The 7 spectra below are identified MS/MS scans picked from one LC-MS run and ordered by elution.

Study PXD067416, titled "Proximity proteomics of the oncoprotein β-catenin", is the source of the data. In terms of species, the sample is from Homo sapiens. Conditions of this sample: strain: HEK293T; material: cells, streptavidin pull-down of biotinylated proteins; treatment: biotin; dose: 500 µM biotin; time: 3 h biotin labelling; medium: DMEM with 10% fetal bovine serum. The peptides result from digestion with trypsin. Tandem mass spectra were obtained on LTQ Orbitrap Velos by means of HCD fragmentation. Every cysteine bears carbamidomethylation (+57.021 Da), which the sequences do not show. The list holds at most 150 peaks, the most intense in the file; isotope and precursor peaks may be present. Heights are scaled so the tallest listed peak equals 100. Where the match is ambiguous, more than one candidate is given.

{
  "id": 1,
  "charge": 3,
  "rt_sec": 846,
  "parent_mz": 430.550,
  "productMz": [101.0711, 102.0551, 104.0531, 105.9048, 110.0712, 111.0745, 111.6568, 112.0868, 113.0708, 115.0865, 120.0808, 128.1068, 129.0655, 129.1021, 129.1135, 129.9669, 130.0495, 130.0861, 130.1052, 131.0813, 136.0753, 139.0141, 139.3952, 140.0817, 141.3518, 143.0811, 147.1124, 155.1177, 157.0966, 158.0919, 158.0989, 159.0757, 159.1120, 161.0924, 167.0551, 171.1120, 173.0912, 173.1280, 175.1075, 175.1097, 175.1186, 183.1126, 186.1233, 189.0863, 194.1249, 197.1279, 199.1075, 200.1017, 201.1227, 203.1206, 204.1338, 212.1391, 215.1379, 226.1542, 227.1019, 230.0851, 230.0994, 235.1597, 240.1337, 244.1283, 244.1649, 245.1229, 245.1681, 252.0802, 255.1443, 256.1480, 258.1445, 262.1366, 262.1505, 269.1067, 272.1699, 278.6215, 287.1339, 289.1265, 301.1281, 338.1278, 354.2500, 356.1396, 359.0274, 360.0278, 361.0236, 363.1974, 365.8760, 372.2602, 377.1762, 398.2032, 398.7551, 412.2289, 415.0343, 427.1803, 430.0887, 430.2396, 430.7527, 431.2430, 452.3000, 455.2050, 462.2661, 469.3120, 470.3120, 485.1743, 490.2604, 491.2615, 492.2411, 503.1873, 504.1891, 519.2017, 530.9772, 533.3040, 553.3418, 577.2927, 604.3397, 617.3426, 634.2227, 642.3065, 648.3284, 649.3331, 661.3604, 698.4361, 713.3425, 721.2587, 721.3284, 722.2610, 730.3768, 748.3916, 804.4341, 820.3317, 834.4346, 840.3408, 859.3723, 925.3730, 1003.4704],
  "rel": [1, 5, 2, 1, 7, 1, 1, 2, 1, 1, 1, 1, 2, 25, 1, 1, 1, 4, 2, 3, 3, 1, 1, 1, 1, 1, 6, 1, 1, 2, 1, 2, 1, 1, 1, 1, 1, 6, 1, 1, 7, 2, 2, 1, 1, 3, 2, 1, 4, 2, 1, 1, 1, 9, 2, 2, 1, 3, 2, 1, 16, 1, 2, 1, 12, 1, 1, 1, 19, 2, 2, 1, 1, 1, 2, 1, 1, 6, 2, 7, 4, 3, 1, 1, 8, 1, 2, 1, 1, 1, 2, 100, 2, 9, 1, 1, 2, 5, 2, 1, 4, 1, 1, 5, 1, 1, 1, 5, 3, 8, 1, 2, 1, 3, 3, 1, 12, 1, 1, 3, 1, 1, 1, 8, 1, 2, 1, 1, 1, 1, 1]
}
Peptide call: TGKPEEASLDSR (0.99)
Mods: none
Intensity explained: 16%
Bond coverage: 8 of 11
Peaks accounted for:
262.1505 y2
577.2927 y5
377.1762 y3
175.1186 y1
102.0551 imm. E
490.2604 y4
648.3284 y6
131.0813 a2
642.3065 b6
159.0757 b2
112.0868 imm. R-NH3
158.0919 y1-NH3
245.1229 y2-NH3
1003.4704 y9
649.3331 y6 13C
129.1135 imm. R
713.3425 b7
491.2615 y4 13C

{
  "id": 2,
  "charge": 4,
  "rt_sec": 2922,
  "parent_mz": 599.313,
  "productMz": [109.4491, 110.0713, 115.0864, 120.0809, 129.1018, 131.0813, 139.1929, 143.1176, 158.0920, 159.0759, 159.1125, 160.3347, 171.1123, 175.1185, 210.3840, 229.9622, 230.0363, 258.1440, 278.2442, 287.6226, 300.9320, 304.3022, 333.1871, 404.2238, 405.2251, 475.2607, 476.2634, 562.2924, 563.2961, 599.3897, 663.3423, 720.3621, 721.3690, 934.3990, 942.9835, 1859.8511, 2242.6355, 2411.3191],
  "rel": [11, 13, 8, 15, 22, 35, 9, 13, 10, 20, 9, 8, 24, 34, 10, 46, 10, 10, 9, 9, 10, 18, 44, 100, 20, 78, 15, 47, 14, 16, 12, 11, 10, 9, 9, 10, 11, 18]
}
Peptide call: LGLSVFTHHRVESGGPGTSAASAR (0.90)
Mods: none
Intensity explained: 68%
Bond coverage: 8 of 23
Peaks accounted for:
404.2238 y4
475.2607 y5
562.2924 y6
333.1871 y3
131.0813 int GT-CO
175.1185 y1
171.1123 b2
159.0759 int GT
405.2251 y4 13C
476.2634 y5 13C
120.0809 imm. F
563.2961 y6 13C
143.1176 a2
110.0713 imm. H
663.3423 y7
720.3621 y8
721.3690 y8 13C
158.0920 y1-NH3
258.1440 int GLS

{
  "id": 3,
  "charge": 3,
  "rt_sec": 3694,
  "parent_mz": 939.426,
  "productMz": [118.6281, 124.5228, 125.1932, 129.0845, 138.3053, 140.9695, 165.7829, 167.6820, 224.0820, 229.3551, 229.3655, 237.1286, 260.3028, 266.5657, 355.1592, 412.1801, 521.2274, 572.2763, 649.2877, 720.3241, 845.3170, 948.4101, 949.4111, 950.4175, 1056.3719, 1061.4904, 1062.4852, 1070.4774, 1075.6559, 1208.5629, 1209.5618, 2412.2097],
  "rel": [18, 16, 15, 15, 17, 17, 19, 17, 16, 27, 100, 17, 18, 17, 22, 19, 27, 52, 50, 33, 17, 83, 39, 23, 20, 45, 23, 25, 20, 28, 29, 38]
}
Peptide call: TNGKGNPGEQSPSPEQFINNAGAGDSSR (0.90)
Mods: none
Intensity explained: 54%
Bond coverage: 8 of 27
Peaks accounted for:
948.4101 y10
572.2763 b6
649.2877 y7
1061.4904 y11
949.4111 y10 13C
720.3241 y8
1209.5618 y12 13C
1208.5629 y12
521.2274 y5
1070.4774 b11
950.4175 y10 13C2
1062.4852 y11 13C
355.1592 int PEQ
412.1801 int PGEQ

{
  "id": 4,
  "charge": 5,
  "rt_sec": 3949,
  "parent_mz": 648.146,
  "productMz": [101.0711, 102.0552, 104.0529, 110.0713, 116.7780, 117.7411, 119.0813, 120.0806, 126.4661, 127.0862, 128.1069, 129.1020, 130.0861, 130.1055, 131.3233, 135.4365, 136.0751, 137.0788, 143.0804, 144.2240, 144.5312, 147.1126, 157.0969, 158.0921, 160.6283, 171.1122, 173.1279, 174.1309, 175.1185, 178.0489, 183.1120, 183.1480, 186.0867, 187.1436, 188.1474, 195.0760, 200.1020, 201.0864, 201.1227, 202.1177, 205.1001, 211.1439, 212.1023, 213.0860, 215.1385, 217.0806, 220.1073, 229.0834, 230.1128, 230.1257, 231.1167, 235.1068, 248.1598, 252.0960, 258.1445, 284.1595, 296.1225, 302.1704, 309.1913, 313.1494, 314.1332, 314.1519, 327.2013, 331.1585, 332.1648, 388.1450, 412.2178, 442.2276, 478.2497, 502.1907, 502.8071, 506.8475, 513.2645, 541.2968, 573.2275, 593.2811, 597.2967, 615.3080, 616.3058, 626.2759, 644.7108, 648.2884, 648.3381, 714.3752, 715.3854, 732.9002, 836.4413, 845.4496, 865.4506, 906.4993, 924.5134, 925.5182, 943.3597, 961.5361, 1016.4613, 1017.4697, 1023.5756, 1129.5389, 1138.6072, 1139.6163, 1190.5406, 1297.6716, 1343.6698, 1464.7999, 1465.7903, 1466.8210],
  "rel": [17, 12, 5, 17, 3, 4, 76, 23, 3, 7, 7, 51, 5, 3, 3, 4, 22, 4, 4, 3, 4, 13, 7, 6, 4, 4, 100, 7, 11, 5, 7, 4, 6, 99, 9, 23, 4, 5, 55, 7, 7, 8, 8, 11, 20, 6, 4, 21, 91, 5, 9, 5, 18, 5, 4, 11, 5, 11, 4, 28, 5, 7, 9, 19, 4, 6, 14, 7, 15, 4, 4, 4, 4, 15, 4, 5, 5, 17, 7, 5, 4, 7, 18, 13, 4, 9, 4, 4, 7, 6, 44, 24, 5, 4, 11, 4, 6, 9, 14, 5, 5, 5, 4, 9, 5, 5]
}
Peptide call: TQTVTISDNANAVKSEIPTKDVPIVHTETK (0.90)
Mods: none
Intensity explained: 44%
Bond coverage: 12 of 29
Peaks accounted for:
230.1128 b2
129.1020 y1-H2O
924.5134 y8
313.1494 b3-H2O
925.5182 y8 13C
331.1585 b3
248.1598 y2
101.0711 imm. Q
615.3080 y5
110.0713 imm. H
478.2497 y4
541.2968 int PTKDV
412.2178 b4-H2O
1138.6072 y10
714.3752 y6
147.1126 y1
102.0552 imm. E
302.1704 int TVT
284.1595 int TVT-H2O
213.0860 b2-NH3
1464.7999 y13
327.2013 int PTK
231.1167 b2 13C
732.9002 y13^2+
212.1023 b2-H2O
442.2276 int PTKD
616.3058 y5 13C
202.1177 a2
314.1519 b3-H2O 13C
388.1450 int SDNA
1023.5756 y9
906.4993 y8-H2O
130.0861 y1-NH3
1139.6163 y10 13C
597.2967 y5-H2O
314.1332 b3-NH3
961.5361 y17^2+
309.1913 int PTK-H2O
513.2645 b5-H2O
845.4496 y15-NH3^2+
332.1648 b3 13C
130.1055 y1-H2O 13C

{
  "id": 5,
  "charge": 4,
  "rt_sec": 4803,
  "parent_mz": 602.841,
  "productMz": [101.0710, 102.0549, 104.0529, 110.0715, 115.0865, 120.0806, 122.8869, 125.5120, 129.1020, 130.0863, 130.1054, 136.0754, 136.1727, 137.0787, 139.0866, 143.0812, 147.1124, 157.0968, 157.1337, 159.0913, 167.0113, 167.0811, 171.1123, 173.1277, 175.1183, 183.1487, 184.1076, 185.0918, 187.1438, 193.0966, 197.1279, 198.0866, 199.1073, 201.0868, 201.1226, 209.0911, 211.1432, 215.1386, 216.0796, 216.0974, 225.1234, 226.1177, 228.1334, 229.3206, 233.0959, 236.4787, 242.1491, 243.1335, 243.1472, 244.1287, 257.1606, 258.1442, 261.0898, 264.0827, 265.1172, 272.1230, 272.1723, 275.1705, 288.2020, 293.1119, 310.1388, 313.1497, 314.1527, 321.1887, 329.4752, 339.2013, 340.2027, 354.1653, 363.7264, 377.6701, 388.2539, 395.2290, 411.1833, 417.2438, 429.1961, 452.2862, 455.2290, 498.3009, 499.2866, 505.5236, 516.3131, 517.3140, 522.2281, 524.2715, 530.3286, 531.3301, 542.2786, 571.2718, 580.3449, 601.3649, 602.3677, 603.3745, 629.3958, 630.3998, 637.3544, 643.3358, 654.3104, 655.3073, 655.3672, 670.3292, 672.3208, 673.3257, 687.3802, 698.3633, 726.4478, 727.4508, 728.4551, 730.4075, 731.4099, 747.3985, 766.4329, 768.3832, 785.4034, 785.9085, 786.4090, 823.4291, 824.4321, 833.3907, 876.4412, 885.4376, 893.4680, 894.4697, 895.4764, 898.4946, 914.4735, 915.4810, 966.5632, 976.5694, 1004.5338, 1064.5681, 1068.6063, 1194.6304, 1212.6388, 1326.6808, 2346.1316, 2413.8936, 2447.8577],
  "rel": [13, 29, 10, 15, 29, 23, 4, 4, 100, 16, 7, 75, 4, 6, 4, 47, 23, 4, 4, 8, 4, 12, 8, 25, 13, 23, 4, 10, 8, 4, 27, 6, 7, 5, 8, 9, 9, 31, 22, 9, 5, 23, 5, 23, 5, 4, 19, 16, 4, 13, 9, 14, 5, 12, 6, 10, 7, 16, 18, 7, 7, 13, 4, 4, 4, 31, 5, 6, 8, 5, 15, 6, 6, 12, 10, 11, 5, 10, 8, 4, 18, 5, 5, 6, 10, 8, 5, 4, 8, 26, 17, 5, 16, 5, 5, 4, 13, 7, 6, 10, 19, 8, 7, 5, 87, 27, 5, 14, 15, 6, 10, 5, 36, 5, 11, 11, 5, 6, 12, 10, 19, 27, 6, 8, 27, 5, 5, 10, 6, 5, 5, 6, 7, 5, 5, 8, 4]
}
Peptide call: DKPTETLLNTVKDNLPIQIQK (0.99)
Mods: none
Intensity explained: 36%
Bond coverage: 12 of 20
Peaks accounted for:
129.1020 y1-H2O
726.4478 y6
785.4034 b7
102.0549 imm. E
727.4508 y6 13C
147.1124 y1
226.1177 b2-H2O
672.3208 b6
516.3131 y4
130.0863 y1-NH3
275.1705 y2
629.3958 y5
388.2539 y3
258.1442 y2-NH3
101.0710 imm. Q
244.1287 b2
654.3104 b6-H2O
786.4090 b7 13C
452.2862 int LPIQ
498.3009 y4-H2O
429.1961 int PTET
257.1606 y2-H2O
673.3257 b6 13C
580.3449 int PIQIQ
363.7264 y6^2+
499.2866 y4-NH3
1212.6388 b11
130.1054 y1-H2O 13C
655.3672 int PTETLL
1194.6304 b11-H2O
517.3140 y4 13C
768.3832 b7-NH3
630.3998 y5 13C
542.2786 int PTETL
1068.6063 y9
728.4551 y6 13C2
571.2718 b5
Probably mixed in: AAVPSGASTGIYEALELR [z=3] - b2 143.0812, y1 175.1183, b3 242.1491, y2 288.2020, b4 339.2013, y3 417.2438, y4 530.3286, y5 601.3649, y6 730.4075, y7 893.4680

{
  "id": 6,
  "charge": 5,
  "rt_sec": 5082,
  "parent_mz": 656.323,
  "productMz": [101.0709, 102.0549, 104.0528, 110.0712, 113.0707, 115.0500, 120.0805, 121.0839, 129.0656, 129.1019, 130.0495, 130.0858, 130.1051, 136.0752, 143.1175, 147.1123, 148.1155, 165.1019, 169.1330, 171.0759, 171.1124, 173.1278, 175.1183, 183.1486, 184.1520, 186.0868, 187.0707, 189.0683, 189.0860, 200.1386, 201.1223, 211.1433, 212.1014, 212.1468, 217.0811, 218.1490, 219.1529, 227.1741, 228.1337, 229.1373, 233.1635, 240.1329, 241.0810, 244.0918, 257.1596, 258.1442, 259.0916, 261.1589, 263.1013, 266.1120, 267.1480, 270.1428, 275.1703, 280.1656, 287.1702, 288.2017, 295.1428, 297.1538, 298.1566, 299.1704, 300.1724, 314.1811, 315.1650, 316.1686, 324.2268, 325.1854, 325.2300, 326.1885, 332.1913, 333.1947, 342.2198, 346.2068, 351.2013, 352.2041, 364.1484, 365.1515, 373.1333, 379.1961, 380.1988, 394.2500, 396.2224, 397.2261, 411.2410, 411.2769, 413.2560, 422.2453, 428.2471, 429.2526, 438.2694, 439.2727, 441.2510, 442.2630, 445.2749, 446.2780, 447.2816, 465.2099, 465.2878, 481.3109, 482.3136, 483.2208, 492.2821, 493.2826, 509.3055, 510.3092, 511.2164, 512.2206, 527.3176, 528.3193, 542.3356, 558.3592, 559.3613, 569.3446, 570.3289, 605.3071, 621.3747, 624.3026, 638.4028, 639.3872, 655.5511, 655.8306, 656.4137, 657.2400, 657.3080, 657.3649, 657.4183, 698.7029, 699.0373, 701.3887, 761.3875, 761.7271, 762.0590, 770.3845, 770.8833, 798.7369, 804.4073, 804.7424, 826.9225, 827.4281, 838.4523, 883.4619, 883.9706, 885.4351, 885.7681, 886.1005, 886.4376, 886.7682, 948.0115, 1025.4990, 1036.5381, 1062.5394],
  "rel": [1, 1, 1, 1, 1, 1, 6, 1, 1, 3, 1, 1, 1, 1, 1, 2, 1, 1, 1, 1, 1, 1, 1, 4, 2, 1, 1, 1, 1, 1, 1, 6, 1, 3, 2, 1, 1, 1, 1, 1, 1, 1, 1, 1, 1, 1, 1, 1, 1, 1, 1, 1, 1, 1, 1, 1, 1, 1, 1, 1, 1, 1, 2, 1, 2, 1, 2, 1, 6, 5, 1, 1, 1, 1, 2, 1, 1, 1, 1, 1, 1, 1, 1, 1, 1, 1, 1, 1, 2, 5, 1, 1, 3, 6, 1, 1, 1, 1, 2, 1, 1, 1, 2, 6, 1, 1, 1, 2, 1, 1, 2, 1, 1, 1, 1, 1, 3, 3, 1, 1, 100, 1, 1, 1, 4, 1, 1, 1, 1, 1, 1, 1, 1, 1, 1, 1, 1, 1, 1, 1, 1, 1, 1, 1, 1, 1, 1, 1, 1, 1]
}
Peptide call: TDFFIGGEEGMAEKLITQTFSHHNQLAQK (0.90)
Mods: none
Intensity explained: 13%
Bond coverage: 17 of 28
Peaks accounted for:
120.0805 imm. F
129.1019 y1-H2O
364.1484 b3
217.0811 b2
147.1123 y1
102.0549 imm. E
511.2164 b4
110.0712 imm. H
189.0860 a2
130.0858 y1-NH3
761.3875 y20^3+
104.0528 imm. M
483.2208 a4
258.1442 y2-NH3
885.7681 y24^3+ 13C
838.4523 y7
770.8833 y13^2+ 13C
886.1005 y24^3+ 13C2
101.0709 imm. Q
886.4376 y24^3+ 13C3
770.3845 y13^2+
121.0839 imm. F 13C
346.2068 y3
365.1515 b3 13C
701.3887 y6
130.1051 y1-H2O 13C
885.4351 y24^3+
761.7271 y20^3+ 13C
883.9706 y15^2+ 13C
351.2013 y6^2+
699.0373 y18^3+ 13C
257.1596 y2-H2O
275.1703 y2
762.0590 y20^3+ 13C2
827.4281 y14^2+ 13C
148.1155 y1 13C
512.2206 b4 13C
624.3026 b5
826.9225 y14^2+
883.4619 y15^2+
804.4073 y21^3+
605.3071 y10^2+
442.2630 y4-NH3
1062.5394 y9
804.7424 y21^3+ 13C
698.7029 y18^3+

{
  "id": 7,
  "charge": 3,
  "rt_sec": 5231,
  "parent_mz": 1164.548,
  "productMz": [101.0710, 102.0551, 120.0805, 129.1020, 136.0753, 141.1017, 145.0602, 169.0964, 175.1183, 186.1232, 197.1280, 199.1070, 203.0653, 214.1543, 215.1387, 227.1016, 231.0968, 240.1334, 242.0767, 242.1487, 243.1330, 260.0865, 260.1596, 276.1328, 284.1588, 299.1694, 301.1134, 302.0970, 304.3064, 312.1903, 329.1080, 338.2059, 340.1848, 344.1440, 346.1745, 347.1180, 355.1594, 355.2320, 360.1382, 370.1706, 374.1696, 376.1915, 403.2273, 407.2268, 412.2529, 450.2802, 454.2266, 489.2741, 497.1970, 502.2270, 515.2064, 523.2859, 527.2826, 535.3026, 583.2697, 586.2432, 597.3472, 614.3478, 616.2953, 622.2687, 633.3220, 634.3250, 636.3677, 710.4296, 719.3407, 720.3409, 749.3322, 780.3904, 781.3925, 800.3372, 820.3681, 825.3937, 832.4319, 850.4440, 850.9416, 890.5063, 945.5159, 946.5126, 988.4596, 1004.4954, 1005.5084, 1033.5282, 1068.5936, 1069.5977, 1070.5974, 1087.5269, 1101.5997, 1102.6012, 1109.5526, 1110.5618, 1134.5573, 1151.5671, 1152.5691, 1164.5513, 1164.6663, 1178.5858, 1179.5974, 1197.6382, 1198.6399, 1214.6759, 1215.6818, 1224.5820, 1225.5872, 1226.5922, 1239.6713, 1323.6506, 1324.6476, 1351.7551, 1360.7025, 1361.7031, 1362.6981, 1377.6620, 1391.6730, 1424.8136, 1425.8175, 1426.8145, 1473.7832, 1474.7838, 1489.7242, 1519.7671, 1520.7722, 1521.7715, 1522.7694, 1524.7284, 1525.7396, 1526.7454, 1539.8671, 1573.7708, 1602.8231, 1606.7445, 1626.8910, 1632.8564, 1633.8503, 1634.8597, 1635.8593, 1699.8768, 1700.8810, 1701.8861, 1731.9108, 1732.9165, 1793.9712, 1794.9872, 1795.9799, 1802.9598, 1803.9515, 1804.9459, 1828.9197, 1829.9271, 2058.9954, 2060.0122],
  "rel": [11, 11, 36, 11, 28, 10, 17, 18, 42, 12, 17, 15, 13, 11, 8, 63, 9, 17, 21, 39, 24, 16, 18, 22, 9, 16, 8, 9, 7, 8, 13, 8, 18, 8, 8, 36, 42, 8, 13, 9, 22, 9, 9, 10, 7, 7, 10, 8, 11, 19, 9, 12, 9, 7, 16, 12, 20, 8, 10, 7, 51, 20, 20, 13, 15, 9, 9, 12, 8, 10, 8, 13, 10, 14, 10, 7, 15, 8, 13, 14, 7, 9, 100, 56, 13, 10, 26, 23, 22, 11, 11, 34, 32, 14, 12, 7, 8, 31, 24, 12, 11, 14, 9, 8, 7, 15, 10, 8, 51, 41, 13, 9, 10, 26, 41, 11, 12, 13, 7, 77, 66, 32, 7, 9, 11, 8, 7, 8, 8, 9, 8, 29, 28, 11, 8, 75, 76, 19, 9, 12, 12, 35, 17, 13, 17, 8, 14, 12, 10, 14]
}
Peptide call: GSDSPAADVEIEYVTEEPEIYEPNFIFFKR (0.90)
Mods: none
Intensity explained: 40%
Bond coverage: 19 of 29
Peaks accounted for:
1068.5936 y8
1700.8810 y13 13C
1699.8768 y13
1069.5977 y8 13C
1360.7025 y10
355.1594 int PAAD
175.1183 y1
1361.7031 y10 13C
347.1180 b4
120.0805 imm. F
1197.6382 y9
136.0753 imm. Y
1198.6399 y9 13C
242.0767 b3-H2O
597.3472 y4
1701.8861 y13 13C2
340.1848 int PEI
240.1334 int PAA
145.0602 b2
260.0865 b3
583.2697 int PAADVE
1164.5513 parent^3+
1828.9197 y14
2060.0122 y16 13C
850.4440 y13^2+
1362.6981 y10 13C2
1474.7838 y11 13C
710.4296 y5
329.1080 b4-H2O
360.1382 int TEE
1070.5974 y8 13C2
1829.9271 y14 13C
1473.7832 y11
586.2432 b7
497.1970 b6-H2O
102.0551 imm. E
850.9416 y13^2+ 13C
2058.9954 y16
454.2266 int PAADV
800.3372 b9
515.2064 b6
1524.7284 y25^2+
344.1440 int DVE
1602.8231 y12
450.2802 y3